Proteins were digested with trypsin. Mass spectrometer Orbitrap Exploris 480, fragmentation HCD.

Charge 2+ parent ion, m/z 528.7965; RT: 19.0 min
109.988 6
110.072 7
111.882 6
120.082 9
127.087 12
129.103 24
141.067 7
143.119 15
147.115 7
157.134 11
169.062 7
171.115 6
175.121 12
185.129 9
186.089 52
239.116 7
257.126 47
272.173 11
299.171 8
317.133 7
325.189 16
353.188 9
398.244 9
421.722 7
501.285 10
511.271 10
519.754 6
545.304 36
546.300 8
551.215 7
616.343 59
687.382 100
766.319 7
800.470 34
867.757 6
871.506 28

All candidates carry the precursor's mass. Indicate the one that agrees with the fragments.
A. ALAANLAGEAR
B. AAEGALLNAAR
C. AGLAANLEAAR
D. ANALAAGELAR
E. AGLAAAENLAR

D, sequence ANALAAGELAR. A count of matched b and y ions gives 3 for A, 1 for B, 1 for C, 8 for D and 1 for E.

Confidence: high
Fragment assignments: 687.382 -> y7, 616.343 -> y6, 186.089 -> b2, 257.126 -> b3, 545.304 -> y5, 800.470 -> y8, 871.506 -> y9, 175.121 -> y1, 157.134 -> internal AL-CO, 353.188 -> b4-NH3, 185.129 -> internal AL, 239.116 -> b3-H2O, 169.062 -> b2-NH3